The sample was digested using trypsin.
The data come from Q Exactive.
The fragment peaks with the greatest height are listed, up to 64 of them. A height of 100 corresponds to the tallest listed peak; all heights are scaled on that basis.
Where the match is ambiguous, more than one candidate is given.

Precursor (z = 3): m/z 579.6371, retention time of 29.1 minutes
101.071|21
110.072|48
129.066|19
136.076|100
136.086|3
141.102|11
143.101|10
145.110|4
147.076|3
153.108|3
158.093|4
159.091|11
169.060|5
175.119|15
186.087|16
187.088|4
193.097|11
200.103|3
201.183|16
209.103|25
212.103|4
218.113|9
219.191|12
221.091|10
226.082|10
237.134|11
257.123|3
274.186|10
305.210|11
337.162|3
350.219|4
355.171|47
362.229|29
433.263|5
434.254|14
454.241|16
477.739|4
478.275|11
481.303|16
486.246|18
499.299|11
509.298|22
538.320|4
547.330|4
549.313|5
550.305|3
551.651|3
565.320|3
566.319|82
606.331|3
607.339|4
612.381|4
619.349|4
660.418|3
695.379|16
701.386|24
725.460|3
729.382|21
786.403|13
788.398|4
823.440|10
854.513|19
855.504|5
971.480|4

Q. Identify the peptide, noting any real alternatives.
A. {"(+304.21)-GFGYGQGAGALVHAQ": "near certain"}

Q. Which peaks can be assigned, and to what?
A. imm. Q (101.071) | imm. H (110.072) | y1-18 (129.066) | imm. Y (136.076) | y1 (147.076) | internal GQ-28 (158.093) | internal GQ (186.087) | internal GQ isotope (187.088) | internal GY-28 (193.097) | y2-18 (200.103) | internal HA (209.103) | y2 (218.113) | internal GY (221.091) | internal VH (237.134) | internal QGA (257.123) | cleaved tag (305.210) | y3-18 (337.162) | internal LVH (350.219) | y3 (355.171) | b1 (362.229) | y4 (454.241) | a2 (481.303) | b2 (509.298) | a3 (538.320) | y5-17 (550.305) | b3 (566.319) | y7 (695.379) | a4 (701.386) | b4 (729.382) | b5 (786.403) | y9 (823.440) | b7 (971.480)